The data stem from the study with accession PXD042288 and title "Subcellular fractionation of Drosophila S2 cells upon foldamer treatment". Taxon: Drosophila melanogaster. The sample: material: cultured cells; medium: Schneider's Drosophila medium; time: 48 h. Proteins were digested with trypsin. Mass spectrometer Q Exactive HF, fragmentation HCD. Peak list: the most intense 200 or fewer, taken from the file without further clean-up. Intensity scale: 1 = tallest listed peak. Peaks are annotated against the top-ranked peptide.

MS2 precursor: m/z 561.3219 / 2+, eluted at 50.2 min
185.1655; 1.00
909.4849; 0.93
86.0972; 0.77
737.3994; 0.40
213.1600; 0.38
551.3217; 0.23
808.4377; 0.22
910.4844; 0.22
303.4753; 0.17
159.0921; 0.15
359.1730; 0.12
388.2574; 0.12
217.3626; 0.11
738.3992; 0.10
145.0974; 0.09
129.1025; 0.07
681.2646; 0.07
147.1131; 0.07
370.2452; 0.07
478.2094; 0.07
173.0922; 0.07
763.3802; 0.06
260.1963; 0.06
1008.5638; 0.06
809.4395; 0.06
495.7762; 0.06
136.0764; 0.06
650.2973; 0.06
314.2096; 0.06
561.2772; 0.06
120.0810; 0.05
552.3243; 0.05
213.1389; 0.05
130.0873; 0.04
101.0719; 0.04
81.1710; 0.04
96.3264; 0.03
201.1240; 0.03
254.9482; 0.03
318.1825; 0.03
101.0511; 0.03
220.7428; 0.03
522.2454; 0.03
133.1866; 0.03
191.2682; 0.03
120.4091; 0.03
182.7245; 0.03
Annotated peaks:
y1+ +K: 147.1131
y2+ +L: 260.1963
y3+ +Q: 388.2574
y4+ +Y: 551.3217
y5+ +W: 737.3994
y6+ +A: 808.4377
y7+ +T: 909.4849
y8+ +V: 1008.5638
b2+ +LV: 213.1600
b3+ +T: 314.2096
y1-H2O+: 129.1025
y1-NH3+: 130.0873
y3-H2O+: 370.2452
y8-H2O++: 495.7762
a2+: 185.1655
internal TA-CO: 145.0974
internal TA: 173.0922
internal VT: 201.1240
internal TAW: 359.1730
internal WYQ: 478.2094
immonium L/I: 86.0972
immonium Q: 101.0719
immonium Y: 136.0764
immonium W: 159.0921
y4+ iso1: 552.3243
y5+ iso1: 738.3992
y6+ iso1: 809.4395
y7+ iso1: 910.4844
Interpretation: LVTAWYQLK (high, 99%)
Modified residues: none
Explained intensity: 85%
Backbone bonds with an ion: 8 of 8
Species: Drosophila melanogaster
Neutral mass: 1120.629 Da
Stretches of unproven order: none